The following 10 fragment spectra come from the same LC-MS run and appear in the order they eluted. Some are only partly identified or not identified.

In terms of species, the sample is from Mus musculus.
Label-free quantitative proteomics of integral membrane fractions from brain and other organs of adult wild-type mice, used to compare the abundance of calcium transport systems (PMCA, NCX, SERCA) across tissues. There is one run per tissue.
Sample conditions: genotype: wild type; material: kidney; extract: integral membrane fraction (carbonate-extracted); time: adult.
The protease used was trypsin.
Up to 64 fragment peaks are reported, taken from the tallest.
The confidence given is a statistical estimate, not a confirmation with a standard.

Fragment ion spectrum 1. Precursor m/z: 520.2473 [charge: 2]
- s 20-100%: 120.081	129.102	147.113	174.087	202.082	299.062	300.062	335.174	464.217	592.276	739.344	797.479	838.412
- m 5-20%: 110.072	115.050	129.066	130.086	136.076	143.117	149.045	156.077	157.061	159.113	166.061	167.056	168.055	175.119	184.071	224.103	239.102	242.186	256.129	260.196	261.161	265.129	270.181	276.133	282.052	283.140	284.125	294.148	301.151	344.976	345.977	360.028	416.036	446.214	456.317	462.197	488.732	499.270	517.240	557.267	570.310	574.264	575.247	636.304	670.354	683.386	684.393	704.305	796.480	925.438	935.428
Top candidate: NSVFQQ[Deamidated]GMK (prob. 0.98)
Explained intensity: 54%; Precursor neutral mass: 1038.480 Da
Fragment matches: 120.081 immonium F, 129.102 y1-H2O, 130.086 y1-NH3, 147.113 y1, 174.087 a2, 184.071 b2-H2O, 202.082 b2, 276.133 internal FQ, 283.140 b3-H2O, 284.125 b3-NH3, 301.151 b3, 335.174 y3, 462.197 internal FQQ[Deamidated]G, 464.217 y4, 575.247 y5-NH3, 592.276 y5, 739.344 y6, 838.412 y7, 925.438 y8

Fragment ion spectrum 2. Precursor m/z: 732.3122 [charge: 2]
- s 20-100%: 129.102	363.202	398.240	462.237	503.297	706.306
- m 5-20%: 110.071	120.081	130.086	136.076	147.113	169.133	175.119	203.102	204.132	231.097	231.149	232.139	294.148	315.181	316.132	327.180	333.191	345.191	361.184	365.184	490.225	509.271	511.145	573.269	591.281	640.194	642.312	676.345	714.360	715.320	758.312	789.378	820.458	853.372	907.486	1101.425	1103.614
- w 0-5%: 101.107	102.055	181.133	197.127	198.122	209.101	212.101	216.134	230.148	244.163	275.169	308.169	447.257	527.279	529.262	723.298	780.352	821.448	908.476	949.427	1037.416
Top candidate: KSFPC[Trioxidation]FDEPAM[Oxidation]K (prob. 0.85); else something else (prob. 0.15)
Explained intensity: 61%; Precursor neutral mass: 1462.610 Da
Fragment matches: 101.107 a1, 102.055 immonium E, 120.081 immonium F, 129.102 y1-H2O, 130.086 y1-NH3, 147.113 y1, 198.122 b2-H2O, 216.134 b2, 230.148 y2-CH4SO, 294.148 y2, 316.132 internal PAM[Oxidation], 345.191 b3-H2O, 363.202 b3, 365.184 y3, 398.240 y4-CH4SO, 462.237 y4, 511.145 internal PC[Trioxidation]FD, 527.279 y5-CH4SO, 573.269 y5-H2O, 591.281 y5, 640.194 internal PC[Trioxidation]FDE, 642.312 y6-CH4SO, 706.306 y6, 758.312 b6, 789.378 y7-CH4SO, 853.372 y7, 1037.416 y9-CH4SO, 1101.425 y9

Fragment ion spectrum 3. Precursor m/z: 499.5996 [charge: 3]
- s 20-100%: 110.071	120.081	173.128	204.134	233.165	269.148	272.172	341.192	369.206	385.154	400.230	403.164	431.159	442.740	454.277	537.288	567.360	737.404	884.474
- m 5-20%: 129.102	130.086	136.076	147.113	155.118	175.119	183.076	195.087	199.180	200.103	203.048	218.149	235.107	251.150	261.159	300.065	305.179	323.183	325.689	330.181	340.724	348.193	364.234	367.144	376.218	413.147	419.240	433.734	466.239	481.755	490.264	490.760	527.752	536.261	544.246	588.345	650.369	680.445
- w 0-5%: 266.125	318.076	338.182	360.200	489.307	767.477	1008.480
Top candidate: AQIIHD[Dehydrated]SFNLASAK (prob. 0.25); else AQIIHDS[Dehydrated]FNLASAK (prob. 0.10); else something else (prob. 0.65)
Localization is not certain.
Precursor neutral mass: 1495.777 Da
Fragment matches, assuming the first: 110.071 immonium H, 120.081 immonium F, 129.102 y1-H2O, 130.086 y1-NH3, 147.113 y1, 183.076 b2-NH3, 200.103 b2, 218.149 y2, 305.179 y3, 376.218 y4, 489.307 y5, 527.752 y10-NH3(2+), 536.261 y10(2+), 1008.480 b9

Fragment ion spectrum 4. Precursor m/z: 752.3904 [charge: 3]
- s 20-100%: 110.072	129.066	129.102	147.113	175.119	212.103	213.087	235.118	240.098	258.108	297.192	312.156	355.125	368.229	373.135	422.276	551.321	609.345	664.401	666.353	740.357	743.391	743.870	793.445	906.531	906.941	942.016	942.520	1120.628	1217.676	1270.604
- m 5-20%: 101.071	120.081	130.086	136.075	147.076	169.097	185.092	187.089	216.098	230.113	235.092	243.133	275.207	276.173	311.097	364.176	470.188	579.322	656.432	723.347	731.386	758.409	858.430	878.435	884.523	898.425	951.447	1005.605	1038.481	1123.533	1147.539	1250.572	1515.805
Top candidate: [Formyl]-TQDPAKAPNSPDVLEIEFKK (prob. 0.85); else something else (prob. 0.15)
Explained intensity: 67%; Precursor neutral mass: 2254.149 Da
Fragment matches: 101.071 immonium Q, 120.081 immonium F, 129.102 y1-H2O, 130.086 y1-NH3, 147.113 y1, 169.097 internal PA, 185.092 internal SP, 212.103 internal PN, 213.087 internal DP, 230.113 a2, 240.098 b2-H2O, 243.133 internal LE, 258.108 b2, 275.207 y2, 276.173 internal FK, 297.192 internal PAK, 312.156 internal PDV, 355.125 b3-H2O, 368.229 internal PAKA, 373.135 b3, 422.276 y3, 470.188 b4, 551.321 y4, 579.322 internal PAKAPN, 609.345 y10(2+), 664.401 y5, 723.347 b14-NH3(2+), 740.357 b7, 758.409 y13(2+), 793.445 y6, 906.531 y7, 942.016 y17(2+), 942.520 y17(2+) 13C, 951.447 b9, 1005.605 y8, 1038.481 b10, 1120.628 y9, 1217.676 y10, 1250.572 b12, 1515.805 y13

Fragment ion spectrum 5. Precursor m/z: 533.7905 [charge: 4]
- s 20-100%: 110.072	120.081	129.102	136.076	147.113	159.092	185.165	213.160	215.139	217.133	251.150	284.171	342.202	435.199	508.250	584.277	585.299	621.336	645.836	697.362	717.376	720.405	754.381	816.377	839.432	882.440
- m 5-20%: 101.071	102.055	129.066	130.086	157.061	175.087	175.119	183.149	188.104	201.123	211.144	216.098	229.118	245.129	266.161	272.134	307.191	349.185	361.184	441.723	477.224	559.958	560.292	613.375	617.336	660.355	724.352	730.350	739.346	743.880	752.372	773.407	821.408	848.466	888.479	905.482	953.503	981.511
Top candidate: IVEIPFNSTN[Deamidated]KYQLSIHK (prob. 0.70); else IVEIPFN[Deamidated]STNKYQLSIHK (prob. 0.10); else something else (prob. 0.20)
Localization is not certain.
Precursor neutral mass: 2131.133 Da
Fragment matches, assuming the first: 101.071 immonium Q, 102.055 immonium E, 110.072 immonium H, 120.081 immonium F, 129.102 y1-H2O, 130.086 y1-NH3, 136.076 immonium Y, 147.113 y1, 185.165 a2, 213.160 b2, 266.161 y2-H2O, 284.171 y2, 342.202 b3, 559.958 y14(3+), 560.292 y14(3+) 13C, 660.355 y11(2+), 717.376 y12(2+), 839.432 y14(2+)

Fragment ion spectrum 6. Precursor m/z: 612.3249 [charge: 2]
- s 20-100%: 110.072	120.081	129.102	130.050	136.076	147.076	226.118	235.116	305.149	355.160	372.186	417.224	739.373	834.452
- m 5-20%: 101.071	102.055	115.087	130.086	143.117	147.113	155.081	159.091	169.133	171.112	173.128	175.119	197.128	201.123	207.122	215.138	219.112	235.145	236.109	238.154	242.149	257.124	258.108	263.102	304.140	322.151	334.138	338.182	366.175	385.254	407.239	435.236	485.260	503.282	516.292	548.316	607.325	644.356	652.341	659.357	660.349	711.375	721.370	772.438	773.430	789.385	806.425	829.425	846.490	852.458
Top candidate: [Formyl]-IYLPHSLPQQ (prob. 0.85); else something else (prob. 0.15)
Explained intensity: 59%; Precursor neutral mass: 1222.635 Da
Fragment matches: 101.071 immonium Q, 110.072 immonium H, 130.050 y1-NH3, 136.076 immonium Y, 147.076 y1, 173.128 internal SL-CO, 201.123 internal SL, 207.122 internal PH-CO, 226.118 internal PQ, 235.116 internal PH, 257.124 y2-H2O, 258.108 y2-NH3, 304.140 internal PHS-H2O, 305.149 b2, 322.151 internal PHS, 338.182 internal HSL, 355.160 y3-NH3, 372.186 y3, 435.236 internal LPHS, 652.341 b5, 711.375 a6, 721.370 b6-H2O, 739.373 b6, 789.385 y7-NH3, 806.425 y7, 834.452 b7-H2O, 852.458 b7

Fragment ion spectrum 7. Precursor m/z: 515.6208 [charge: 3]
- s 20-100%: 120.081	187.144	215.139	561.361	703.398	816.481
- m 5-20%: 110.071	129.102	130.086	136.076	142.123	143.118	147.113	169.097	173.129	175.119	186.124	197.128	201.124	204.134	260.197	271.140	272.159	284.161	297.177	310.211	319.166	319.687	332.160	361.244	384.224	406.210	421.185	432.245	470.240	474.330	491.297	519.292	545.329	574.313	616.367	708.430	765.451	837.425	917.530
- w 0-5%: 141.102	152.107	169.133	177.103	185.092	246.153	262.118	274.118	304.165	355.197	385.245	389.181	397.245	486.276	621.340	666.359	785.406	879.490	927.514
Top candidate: [Carbamidomethyl]-YKGIFNGFSITLK (prob. 0.50); else YK[Carbamidomethyl]GIFNGFSITLK (prob. 0.25); else something else (prob. 0.25)
Localization is not certain.
Precursor neutral mass: 1543.841 Da
Fragment matches, assuming the first: 120.081 immonium F, 129.102 y1-H2O, 130.086 y1-NH3, 136.076 immonium Y, 147.113 y1, 173.129 internal SI-CO, 186.124 internal KG, 187.144 internal IT-CO, 197.128 internal IT-H2O, 201.124 internal SI, 215.139 internal IT, 260.197 y2, 262.118 internal FN, 332.160 b2-NH3, 361.244 y3, 389.181 b3-NH3, 406.210 b3, 474.330 y4, 491.297 a4, 519.292 b4, 561.361 y5, 666.359 b5, 708.430 y6, 765.451 y7, 837.425 b7, 879.490 y8

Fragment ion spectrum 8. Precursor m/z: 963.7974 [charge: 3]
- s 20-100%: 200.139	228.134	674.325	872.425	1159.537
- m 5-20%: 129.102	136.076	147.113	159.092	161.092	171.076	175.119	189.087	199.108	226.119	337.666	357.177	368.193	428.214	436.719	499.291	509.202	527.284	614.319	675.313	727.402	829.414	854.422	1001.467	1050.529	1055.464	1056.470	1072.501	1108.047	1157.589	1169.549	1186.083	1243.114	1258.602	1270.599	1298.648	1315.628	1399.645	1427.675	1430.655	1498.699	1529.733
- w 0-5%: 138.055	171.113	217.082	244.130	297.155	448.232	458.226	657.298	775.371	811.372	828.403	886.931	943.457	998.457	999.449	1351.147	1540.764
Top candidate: TSN[Deamidated]TNGVDTILDKVDGVSAEPTPESWR (prob. 0.60); else TSNTN[Deamidated]GVDTILDKVDGVSAEPTPESWR (prob. 0.35)
Localization is not certain.
Precursor neutral mass: 2888.370 Da
Fragment matches, assuming the first: 159.092 immonium W, 161.092 a2, 171.076 b2-H2O, 171.113 internal PT-CO, 175.119 y1, 189.087 b2, 199.108 internal PT, 217.082 internal N[Deamidated]T, 244.130 internal DK, 337.666 y5(2+), 436.719 y7(2+), 448.232 y3, 458.226 internal DKVD, 657.298 y5-NH3, 674.325 y5, 775.371 y6, 829.414 y15(2+), 854.422 y7-H2O, 872.425 y7, 886.931 y16(2+), 943.457 y17(2+), 1001.467 y8, 1050.529 y19(2+), 1055.464 y9-NH3, 1056.470 y9-NH3 13C, 1072.501 y9, 1108.047 y20(2+), 1157.589 y21(2+), 1159.537 y10, 1186.083 y22(2+), 1243.114 y23(2+), 1258.602 y11, 1315.628 y12, 1351.147 y25(2+), 1430.655 y13, 1529.733 y14

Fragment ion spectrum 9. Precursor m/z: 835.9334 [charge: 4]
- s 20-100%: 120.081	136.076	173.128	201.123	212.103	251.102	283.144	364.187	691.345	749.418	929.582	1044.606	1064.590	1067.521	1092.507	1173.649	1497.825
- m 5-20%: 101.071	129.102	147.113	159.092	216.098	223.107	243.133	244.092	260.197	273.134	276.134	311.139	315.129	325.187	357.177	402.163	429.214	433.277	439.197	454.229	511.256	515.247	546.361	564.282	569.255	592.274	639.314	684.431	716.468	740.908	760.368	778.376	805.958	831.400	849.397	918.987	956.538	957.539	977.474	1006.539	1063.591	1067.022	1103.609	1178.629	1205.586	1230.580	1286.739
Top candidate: SIYFQPPSFYVSAQDLPNIEN[Deamidated]GGVAVLTGKK (prob. 0.99)
Explained intensity: 78%; Precursor neutral mass: 3339.704 Da
Fragment matches: 101.071 immonium Q, 120.081 immonium F, 129.102 y1-H2O, 136.076 immonium Y, 147.113 y1, 173.128 a2, 201.123 b2, 212.103 internal PN, 216.098 internal QD-CO, 243.133 internal IE, 244.092 internal QD, 276.134 internal FQ, 283.144 internal YF-CO, 311.139 internal YF, 315.129 internal AQD, 325.187 internal LPN, 357.177 internal QDL, 364.187 b3, 402.163 internal SAQD, 429.214 internal PPSF, 433.277 y4, 439.197 internal YFQ, 454.229 internal QDLP, 511.256 b4, 546.361 y5, 569.255 internal PNIEN[Deamidated], 592.274 internal PPSFY, 639.314 b5, 691.345 internal PPSFYV, 716.468 y7, 740.908 y15-NH3(2+), 749.418 y15(2+), 805.958 y16(2+), 918.987 y18-NH3(2+), 929.582 y10, 1006.539 y20(2+), 1044.606 y11, 1067.521 b9, 1173.649 y12, 1230.580 b10, 1286.739 y13, 1497.825 y15

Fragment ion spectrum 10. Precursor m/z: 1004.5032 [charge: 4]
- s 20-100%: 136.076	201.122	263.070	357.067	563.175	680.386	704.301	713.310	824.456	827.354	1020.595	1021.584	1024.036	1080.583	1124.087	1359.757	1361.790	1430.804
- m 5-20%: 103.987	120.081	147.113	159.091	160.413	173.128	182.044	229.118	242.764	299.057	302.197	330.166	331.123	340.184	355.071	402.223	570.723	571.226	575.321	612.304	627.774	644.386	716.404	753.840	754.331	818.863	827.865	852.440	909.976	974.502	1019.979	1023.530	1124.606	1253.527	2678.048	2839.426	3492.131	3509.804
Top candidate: DM[Oxidation]GDQPSGHQAIATVEISIVEN[Deamidated]SWAPLEPVHLAENLK at M+2 (prob. 0.85); else something else (prob. 0.15)
Explained intensity: 63%; Precursor neutral mass: 4013.984 Da (M+2 peak)
Fragment matches: 147.113 y1, 159.091 immonium W, 173.128 internal TV-CO, 201.122 internal TV, 229.118 internal VE, 263.070 b2, 330.166 internal TVE, 563.175 b5, 570.723 b11(2+), 571.226 b11(2+) 13C, 575.321 y10(2+), 680.386 y12(2+), 704.301 b14-H2O(2+), 713.310 b14(2+), 753.840 b15-H2O(2+), 754.331 b15-NH3(2+), 818.863 b16-NH3(2+), 824.456 y7, 827.354 b16(2+), 909.976 y16(2+), 974.502 y17(2+), 1020.595 y9, 1024.036 y18(2+), 1080.583 y19(2+), 1124.087 y20(2+), 1253.527 b12, 1359.757 y12, 1430.804 y13